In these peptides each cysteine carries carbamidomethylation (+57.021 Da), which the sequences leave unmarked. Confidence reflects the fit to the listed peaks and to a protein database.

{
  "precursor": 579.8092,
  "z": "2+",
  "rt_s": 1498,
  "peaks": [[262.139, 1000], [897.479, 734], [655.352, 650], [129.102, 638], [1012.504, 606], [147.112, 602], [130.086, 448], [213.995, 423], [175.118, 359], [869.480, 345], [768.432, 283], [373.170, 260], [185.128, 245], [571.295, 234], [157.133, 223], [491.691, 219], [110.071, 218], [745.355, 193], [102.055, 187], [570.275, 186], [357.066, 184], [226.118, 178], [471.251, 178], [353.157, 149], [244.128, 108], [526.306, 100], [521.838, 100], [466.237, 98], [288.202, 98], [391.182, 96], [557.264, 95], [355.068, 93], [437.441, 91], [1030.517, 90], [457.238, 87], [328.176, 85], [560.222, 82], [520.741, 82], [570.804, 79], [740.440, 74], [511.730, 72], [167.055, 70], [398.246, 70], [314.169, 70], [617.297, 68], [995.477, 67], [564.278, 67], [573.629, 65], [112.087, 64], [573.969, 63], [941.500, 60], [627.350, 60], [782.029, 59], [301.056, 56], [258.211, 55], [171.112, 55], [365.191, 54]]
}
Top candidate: RLQQELEDK
Estimated confidence: 0.99
Mods: none
Formula: C48H83N15O18
Theoretical neutral mass: 1157.6041 Da
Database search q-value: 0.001
Taxon: Mus musculus
Neutral mass: 1157.604 Da
Residues whose order the peaks leave open: R1-Q3
Ions assigned:
| m/z | ion |
|---|---|
| 147.112 | y1 +K |
| 262.139 | y2 +D |
| 391.182 | y3 +E |
| 398.246 | b3 +RLQ |
| 526.306 | b4 +Q |
| 655.352 | b5 +E |
| 328.176 | b5^2 |
| 768.432 | b6 +L |
| 897.479 | b7 +E |
| 1012.504 | b8 +D |
| 129.102 | y1-H2O |
| 130.086 | y1-NH3 |
| 244.128 | y2-H2O |
| 373.170 | y3-H2O |
| 995.477 | b8-NH3 |
| 740.440 | a6 |
| 869.480 | a7 |
| 570.804 | p-H2O^2 |
| 571.295 | p-NH3^2 |
| 102.055 | imm E |
| 112.087 | imm R-NH3 |

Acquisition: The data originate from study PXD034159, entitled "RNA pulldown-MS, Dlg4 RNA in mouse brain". The biological source of the sample is Mus musculus. Conditions of this sample: material: brain lysate; extract: RNA pulldown eluate (biotin elution). The protease used was trypsin. Mass spectrometer used: Q Exactive HF.